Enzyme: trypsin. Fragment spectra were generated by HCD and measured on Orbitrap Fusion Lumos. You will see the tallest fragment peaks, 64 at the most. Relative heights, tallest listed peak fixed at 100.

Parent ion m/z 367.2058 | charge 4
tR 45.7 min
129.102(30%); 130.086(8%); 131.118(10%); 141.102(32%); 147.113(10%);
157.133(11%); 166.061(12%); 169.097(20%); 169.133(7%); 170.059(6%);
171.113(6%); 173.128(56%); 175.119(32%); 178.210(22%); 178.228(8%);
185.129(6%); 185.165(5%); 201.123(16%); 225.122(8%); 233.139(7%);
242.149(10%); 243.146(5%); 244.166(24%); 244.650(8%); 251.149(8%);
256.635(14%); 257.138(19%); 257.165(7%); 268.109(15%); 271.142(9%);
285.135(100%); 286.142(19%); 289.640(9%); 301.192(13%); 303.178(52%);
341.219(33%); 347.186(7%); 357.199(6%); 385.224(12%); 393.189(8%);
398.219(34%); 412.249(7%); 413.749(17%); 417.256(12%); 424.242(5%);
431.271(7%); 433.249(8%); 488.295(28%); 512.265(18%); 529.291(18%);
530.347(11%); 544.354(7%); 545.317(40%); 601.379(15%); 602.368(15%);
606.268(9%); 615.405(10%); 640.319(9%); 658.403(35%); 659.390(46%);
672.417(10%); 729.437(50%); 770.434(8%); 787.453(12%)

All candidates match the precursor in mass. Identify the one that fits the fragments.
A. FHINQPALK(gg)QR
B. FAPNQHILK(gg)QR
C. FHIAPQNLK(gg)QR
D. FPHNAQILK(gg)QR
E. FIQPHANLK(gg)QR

Select A (FHINQPALK(gg)QR).

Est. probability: 0.99
Annotated peaks:
175.12	y1
256.64	b4++
257.14	a2
285.14	b2
303.18	y2
398.22	b3
413.75	y6++
512.27	b4
545.32	y3
640.32	b5
658.40	y4
729.44	y5